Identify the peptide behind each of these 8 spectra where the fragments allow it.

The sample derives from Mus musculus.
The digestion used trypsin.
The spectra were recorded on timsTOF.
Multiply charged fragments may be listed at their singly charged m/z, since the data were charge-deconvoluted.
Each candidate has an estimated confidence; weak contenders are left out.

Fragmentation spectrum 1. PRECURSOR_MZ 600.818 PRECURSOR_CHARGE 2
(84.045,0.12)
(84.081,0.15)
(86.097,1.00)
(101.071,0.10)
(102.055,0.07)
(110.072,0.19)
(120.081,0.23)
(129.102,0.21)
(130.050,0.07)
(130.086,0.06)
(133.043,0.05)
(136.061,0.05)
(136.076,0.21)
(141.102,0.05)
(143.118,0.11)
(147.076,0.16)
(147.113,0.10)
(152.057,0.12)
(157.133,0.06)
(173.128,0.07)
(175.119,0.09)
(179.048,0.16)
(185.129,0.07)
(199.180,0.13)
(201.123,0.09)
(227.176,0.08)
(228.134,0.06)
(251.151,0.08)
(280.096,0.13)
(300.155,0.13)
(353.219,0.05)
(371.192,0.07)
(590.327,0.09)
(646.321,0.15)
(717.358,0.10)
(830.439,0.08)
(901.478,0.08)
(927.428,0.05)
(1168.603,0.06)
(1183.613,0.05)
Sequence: ADIALAPMEAAK
Conf.: very likely
Other possibilities: none in contention
Mods: none
Formula: C52H89N13O17S
Theoretical neutral mass: 1199.6220 Da
Backbone bonds with an ion: 5 of 11
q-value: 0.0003
Protein match: Solute carrier family 25 member 3 (Slc25a3, Q8VEM8)
Measured neutral mass: 1199.621 Da
Annotated peaks:
84.045	E-H2O immonium
84.081	K-NH3 immonium
86.097	L/I immonium
102.055	E immonium
129.102	y1-H2O
130.086	y1-NH3
147.113	y1
201.123	y2-NH3
300.155	b3
353.219	ALAP internal
371.192	b4
646.321	y6
717.358	y7
830.439	y8
901.478	y9

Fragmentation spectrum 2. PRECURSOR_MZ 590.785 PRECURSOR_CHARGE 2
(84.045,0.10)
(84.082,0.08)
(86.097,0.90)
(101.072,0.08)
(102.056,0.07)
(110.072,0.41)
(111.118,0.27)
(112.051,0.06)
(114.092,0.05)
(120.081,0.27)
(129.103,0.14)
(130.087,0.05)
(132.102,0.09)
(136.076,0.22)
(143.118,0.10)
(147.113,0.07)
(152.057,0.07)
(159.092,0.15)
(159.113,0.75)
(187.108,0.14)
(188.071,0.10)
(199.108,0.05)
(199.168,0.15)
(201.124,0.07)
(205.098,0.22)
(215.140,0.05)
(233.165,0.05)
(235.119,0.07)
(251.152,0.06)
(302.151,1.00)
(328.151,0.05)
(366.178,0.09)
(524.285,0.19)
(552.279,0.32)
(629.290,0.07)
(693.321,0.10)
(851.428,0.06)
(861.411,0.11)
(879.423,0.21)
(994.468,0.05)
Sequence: SVDLHPTEPW
Conf.: toss-up
Other possibilities: none in contention
Measured neutral mass: 1179.555 Da
Annotated peaks:
84.045	E-H2O immonium
86.097	L/I immonium
102.056	E immonium
110.072	H immonium
159.092	W immonium
159.113	a2
187.108	b2
199.108	PT internal
205.098	y1
235.119	HP internal
251.152	LH internal
302.151	y2
328.151	PTE internal
366.178	DLH internal
524.285	a5
552.279	b5
629.290	y5
851.428	a8
861.411	b8-H2O
879.423	b8
994.468	y8

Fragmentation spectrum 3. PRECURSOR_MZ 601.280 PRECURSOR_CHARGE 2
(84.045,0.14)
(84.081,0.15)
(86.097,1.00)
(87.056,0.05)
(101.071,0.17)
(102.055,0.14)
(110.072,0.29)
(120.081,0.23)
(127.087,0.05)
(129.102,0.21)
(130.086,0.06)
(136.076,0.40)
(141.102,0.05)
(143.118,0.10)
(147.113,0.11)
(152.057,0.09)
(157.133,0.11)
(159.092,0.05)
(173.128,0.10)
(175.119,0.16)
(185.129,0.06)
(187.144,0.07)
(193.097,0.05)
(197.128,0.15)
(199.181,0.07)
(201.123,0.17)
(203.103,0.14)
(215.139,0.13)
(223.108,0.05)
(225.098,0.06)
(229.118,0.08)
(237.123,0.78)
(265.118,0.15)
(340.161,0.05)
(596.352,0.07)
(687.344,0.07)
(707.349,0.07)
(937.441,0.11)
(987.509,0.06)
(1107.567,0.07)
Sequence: TYSYLFSHPS
Conf.: toss-up
Other possibilities: none in contention
Measured neutral mass: 1200.545 Da
Annotated peaks:
86.097	L/I immonium
110.072	H immonium
120.081	F immonium
136.076	Y immonium
203.103	y2
225.098	SH internal
237.123	a2
265.118	b2
340.161	y3
687.344	y6
937.441	y8

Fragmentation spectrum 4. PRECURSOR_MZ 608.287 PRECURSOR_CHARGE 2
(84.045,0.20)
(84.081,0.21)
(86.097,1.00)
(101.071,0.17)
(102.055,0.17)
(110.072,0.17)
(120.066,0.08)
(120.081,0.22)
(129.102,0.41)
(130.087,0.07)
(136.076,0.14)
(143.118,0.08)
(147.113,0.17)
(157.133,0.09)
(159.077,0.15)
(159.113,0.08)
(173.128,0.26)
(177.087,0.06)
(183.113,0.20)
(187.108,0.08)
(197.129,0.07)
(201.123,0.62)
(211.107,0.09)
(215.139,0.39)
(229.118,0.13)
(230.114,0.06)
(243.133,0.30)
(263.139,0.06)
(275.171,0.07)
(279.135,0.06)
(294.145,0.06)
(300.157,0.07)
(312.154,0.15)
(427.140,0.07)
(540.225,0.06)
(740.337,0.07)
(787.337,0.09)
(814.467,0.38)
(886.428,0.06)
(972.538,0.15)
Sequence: EVTVEC[Carbamidomethyl]HIAGT
Conf.: likely
Other possibilities: none in contention
Measured neutral mass: 1214.559 Da
Annotated peaks:
84.045	E-H2O immonium
86.097	L/I immonium
102.055	a1
110.072	H immonium
120.066	y1
159.077	y2-H2O
177.087	y2
201.123	a2
211.107	b2-H2O
229.118	b2
230.114	y3-H2O
312.154	b3-H2O
427.140	EC[Carbamidomethyl]H internal
540.225	EC[Carbamidomethyl]HI internal
787.337	y7

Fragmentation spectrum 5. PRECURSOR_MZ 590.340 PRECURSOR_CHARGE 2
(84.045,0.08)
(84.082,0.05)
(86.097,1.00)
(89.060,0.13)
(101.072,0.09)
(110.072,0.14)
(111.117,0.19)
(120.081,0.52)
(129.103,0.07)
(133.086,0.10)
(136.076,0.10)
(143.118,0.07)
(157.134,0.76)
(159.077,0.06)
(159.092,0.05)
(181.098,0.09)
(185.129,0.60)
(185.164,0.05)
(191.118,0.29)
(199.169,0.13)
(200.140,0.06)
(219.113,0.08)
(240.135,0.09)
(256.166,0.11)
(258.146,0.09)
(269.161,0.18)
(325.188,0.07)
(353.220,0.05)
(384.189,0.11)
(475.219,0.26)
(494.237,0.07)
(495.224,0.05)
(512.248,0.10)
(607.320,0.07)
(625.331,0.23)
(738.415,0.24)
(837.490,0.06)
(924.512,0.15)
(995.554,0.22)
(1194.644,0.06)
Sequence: ALASVLLQDHI
Conf.: near certain
Other possibilities: none in contention
Mods: none
Formula: C53H90N14O16
Theoretical neutral mass: 1178.6659 Da
Backbone bonds with an ion: 8 of 10
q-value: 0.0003
Protein match: Atlastin-3 (Atl3, Q91YH5)
Measured neutral mass: 1178.665 Da
Annotated peaks:
84.045	Q-NH3 immonium
86.097	L/I immonium
101.072	Q immonium
110.072	H immonium
157.134	a2
159.077	AS internal
185.129	b2
240.135	ASV-H2O internal
256.166	b3
258.146	ASV internal
269.161	y2
325.188	b4-H2O
384.189	y3
494.237	y4-H2O
495.224	y4-NH3
512.248	y4
607.320	y5-H2O
625.331	y5
738.415	y6
837.490	y7
924.512	y8
995.554	y9

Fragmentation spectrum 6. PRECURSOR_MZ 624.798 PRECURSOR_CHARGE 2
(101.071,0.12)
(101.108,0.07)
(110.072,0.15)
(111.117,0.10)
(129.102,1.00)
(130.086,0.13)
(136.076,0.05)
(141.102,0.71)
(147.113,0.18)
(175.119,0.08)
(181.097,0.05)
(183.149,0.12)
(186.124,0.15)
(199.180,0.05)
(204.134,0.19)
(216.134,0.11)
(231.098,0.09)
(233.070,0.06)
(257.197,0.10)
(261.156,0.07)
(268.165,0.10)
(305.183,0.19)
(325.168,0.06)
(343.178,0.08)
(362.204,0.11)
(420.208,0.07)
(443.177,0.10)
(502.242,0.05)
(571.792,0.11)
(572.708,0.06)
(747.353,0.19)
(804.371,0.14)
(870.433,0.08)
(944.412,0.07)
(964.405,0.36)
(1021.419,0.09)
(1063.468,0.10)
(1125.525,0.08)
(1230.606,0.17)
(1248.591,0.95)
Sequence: no reliable match
Measured neutral mass: 1247.581 Da

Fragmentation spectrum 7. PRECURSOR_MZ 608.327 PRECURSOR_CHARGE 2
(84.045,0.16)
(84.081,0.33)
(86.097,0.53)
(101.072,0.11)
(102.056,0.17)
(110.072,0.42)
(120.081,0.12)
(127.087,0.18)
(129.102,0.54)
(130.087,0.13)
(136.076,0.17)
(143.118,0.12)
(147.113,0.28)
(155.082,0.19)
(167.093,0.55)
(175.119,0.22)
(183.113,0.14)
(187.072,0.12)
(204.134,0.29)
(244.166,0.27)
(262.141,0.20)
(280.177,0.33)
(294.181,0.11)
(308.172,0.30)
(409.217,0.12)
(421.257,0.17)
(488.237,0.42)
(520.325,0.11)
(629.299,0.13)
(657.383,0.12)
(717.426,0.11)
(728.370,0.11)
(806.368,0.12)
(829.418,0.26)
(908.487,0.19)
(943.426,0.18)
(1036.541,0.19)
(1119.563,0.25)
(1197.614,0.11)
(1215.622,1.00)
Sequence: [Carbamidomethyl]-HLLVHAPEDK
Conf.: long shot
Other possibilities: H[Carbamidomethyl]LLVHAPEDK (long shot)
Measured neutral mass: 1214.639 Da
Annotated peaks, assuming the first:
84.045	E-H2O immonium
84.081	K-NH3 immonium
86.097	L/I immonium
102.056	E immonium
110.072	H immonium
129.102	y1-H2O
130.087	y1-NH3
147.113	y1
167.093	a1
262.141	y2
280.177	a2
308.172	b2
421.257	b3
488.237	y4
520.325	b4
657.383	b5
908.487	y8

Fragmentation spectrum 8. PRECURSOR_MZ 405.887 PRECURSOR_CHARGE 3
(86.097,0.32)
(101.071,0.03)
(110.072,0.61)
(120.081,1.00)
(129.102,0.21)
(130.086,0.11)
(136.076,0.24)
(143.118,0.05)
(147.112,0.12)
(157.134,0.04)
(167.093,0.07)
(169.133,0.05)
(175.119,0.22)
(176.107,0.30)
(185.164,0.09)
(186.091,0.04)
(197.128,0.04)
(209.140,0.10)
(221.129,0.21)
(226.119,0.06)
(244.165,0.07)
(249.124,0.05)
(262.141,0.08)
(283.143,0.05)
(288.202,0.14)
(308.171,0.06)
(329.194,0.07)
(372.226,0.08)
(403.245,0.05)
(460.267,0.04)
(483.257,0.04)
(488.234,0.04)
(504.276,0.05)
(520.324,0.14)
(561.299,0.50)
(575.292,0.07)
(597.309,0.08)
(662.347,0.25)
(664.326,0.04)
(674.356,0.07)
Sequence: [Carbamidomethyl]-HLLVHAPEDK
Conf.: long shot
Other possibilities: H[Carbamidomethyl]LLVHAPEDK (long shot)
Measured neutral mass: 1214.639 Da
Annotated peaks, assuming the first:
86.097	L/I immonium
110.072	H immonium
129.102	y1-H2O
130.086	y1-NH3
147.112	y1
167.093	a1
262.141	y2
308.171	b2
329.194	b5^2+
403.245	b3-H2O
488.234	y4
520.324	b4